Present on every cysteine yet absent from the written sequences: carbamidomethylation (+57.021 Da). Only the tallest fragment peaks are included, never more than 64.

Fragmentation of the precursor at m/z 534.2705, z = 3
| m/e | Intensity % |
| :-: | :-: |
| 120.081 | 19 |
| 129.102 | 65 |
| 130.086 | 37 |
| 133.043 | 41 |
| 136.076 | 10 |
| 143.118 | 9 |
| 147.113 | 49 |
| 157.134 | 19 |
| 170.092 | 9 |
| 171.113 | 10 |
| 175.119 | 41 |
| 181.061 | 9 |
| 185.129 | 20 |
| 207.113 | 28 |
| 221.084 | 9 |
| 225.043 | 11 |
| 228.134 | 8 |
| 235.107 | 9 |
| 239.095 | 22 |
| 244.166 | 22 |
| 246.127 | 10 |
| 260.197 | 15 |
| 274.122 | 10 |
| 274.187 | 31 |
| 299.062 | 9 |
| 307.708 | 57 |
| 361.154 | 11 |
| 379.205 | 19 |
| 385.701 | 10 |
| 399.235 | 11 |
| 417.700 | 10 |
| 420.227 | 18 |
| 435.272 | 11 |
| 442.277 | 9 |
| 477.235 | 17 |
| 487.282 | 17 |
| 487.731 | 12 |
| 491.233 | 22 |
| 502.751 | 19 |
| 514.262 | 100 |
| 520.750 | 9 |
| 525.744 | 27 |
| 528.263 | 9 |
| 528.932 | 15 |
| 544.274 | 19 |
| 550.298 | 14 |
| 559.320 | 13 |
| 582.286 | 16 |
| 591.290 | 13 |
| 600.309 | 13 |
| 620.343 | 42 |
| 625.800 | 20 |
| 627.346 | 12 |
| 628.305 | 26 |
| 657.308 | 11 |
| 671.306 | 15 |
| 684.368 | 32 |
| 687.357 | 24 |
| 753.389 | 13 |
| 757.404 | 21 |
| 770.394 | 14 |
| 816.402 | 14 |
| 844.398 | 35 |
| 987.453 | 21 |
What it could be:
1. RLEDLGCHSLCIK: 0.99
Chemical formula: C66H113N21O21S2 | Error: +2.2 ppm | Backbone bonds with an ion: 9 of 12 | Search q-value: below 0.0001
Labelled peaks: b4 514.262, y1-H2O 129.102, y1 147.113, y5 620.343, immonium C(cam) 133.043, y1-NH3 130.086, b7 844.398, b6 684.368, b9-H2O++ 525.744, b8++ 491.233, y6 757.404, y6++ 379.205, y9++ 544.274, y3 420.227, b10-H2O++ 582.286, y2 260.197, b11++ 671.306, a7 816.402, b10++ 591.290, b5 627.346, y8++ 487.731, b3 399.235, int SLC 361.154, y11-H2O++ 657.308, int LC-CO 246.127, int LC 274.122, int LG 171.113, int LG-CO 143.118, p-H2O+++ 528.263

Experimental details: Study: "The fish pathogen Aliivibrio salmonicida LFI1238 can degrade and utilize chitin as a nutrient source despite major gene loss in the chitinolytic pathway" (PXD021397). Source species: Aliivibrio salmonicida LFI1238. The digest was prepared with trypsin. Setup: Q Exactive, HCD.